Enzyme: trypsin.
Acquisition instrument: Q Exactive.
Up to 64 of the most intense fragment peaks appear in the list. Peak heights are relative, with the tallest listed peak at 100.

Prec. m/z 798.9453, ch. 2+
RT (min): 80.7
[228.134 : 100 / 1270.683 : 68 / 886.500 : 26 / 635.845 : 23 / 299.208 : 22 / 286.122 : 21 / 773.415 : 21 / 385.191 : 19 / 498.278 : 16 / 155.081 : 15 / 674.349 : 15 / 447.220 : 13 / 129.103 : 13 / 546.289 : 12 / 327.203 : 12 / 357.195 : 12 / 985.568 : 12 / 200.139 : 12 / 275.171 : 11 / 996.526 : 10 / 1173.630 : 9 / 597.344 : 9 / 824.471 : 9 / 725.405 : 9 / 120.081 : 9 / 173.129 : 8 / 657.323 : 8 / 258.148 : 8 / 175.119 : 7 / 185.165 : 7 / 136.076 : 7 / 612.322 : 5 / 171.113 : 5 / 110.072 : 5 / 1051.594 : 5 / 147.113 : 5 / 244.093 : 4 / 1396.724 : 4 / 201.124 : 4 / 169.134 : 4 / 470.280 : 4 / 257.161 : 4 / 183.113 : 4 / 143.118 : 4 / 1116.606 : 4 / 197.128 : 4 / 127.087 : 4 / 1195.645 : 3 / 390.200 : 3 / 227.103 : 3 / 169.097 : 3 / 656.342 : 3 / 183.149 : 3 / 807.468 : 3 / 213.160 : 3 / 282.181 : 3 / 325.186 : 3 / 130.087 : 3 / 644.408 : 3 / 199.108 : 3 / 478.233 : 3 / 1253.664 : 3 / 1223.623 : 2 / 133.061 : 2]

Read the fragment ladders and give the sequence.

Neutral mass 1595.876 Da (precursor m/z 798.9453, 2+).

y ions in order from the C-terminus, measured from water plus a proton (19.018):
y1 147.113: +128.095 = K
y2 275.171: +128.058 = Q
y3 390.200: +115.029 = D
y4 447.220: +57.020 = G
y5 546.289: +99.069 = V
y6 674.349: +128.060 = Q
y7 773.415: +99.066 = V
y8 886.500: +113.085 = L/I
y9 985.568: +99.068 = V
y10 1116.606: +131.038 = M
y11 1173.630: +57.024 = G
y12 1270.683: +97.053 = P
End of the y ladder to MH+: 326.20 = an unresolved gap

Reading from the N-terminal end, the b series starts at a proton (1.007):
b(n) 228.134: +227.127 = possibly A + R, or L/I + N, or Q + V
b(n) 327.203: +99.069 = V
b(n) 612.322: +285.119 = an unresolved gap
b(n) 824.471: +212.149 = possibly L/I + V
b(n) 1051.594: +227.123 = possibly A + R, or L/I + N, or Q + V

The steps fix {227.127}VPGMVLVQVGDQK, where a mass stands for residues that they leave open. L is written for L/I.

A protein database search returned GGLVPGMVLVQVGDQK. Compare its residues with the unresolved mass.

GGL accounts for the 227.127 gap (calc. 227.127).
Total: 1595.871 Da calculated, 1595.876 Da from the precursor.

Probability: 0.99
Interpreted peaks:
y1	147.113
y2	275.171
y3	390.200
y4	447.220
y5	546.289
y6	674.349
y7	773.415
y8	886.500
y9	985.568
y10	1116.606
y11	1173.630
y12	1270.683
y12(2+)	635.845
b3	228.134
b4	327.203
b7	612.322
b9	824.471
b11	1051.594
y1-18	129.103
y1-17	130.087
y2-18	257.161
y2-17	258.148
y6-18	656.342
y6-17	657.323
y12-17	1253.664
a3	200.139
a4	299.208
int(PG-28)	127.087
int(GL-28)	143.118
int(PG)	155.081
int(VP-28)	169.134
int(GL)	171.113
int(LV-28)	185.165
int(VP)	197.128
int(LV)	213.160
int(DQ)	244.093
int(PGM)	286.122
int(VPGM)	385.191
int(PGMVL)	498.278
int(PGMVLV)	597.344